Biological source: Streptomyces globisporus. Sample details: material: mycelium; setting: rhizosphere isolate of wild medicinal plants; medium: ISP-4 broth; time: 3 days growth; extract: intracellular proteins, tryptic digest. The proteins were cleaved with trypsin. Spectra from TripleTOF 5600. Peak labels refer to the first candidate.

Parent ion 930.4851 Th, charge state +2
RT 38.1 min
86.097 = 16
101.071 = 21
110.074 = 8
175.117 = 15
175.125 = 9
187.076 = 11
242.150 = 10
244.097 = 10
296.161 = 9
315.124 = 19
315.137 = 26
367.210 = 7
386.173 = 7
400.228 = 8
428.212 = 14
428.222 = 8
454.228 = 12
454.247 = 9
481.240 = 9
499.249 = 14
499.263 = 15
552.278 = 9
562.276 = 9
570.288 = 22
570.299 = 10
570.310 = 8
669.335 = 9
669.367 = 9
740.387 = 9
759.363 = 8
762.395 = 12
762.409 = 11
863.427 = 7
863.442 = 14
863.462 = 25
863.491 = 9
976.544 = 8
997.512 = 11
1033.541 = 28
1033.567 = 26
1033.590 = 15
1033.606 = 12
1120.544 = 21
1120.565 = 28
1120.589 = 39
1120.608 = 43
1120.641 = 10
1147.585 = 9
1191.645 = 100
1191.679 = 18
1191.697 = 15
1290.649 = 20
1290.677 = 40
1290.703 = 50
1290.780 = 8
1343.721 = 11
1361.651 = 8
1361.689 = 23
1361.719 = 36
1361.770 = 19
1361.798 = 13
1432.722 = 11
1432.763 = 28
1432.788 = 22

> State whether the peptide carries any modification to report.
No, nothing to report.

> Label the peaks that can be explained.
175.117: y1, 762.409: y8, 863.462: y9, 976.544: y10, 1033.567: y11, 1120.589: y12, 1191.645: y13, 1290.703: y14, 1361.719: y15, 1432.763: y16, 315.124: b3, 428.212: b4, 499.249: b5, 570.288: b6, 669.367: b7, 740.387: b8, 997.512: b11, 1343.721: y15-18, 481.240: b5-18, 552.278: b6-18, 242.150: int. QL, 86.097: immonium L/I, 101.071: immonium Q

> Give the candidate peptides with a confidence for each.
* ADQLAAVASGLTSLTAGASR, high, 99%

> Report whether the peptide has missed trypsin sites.
There are none.

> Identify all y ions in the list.
y1, y8, y9, y10, y11, y12, y13, y14, y15 and y16.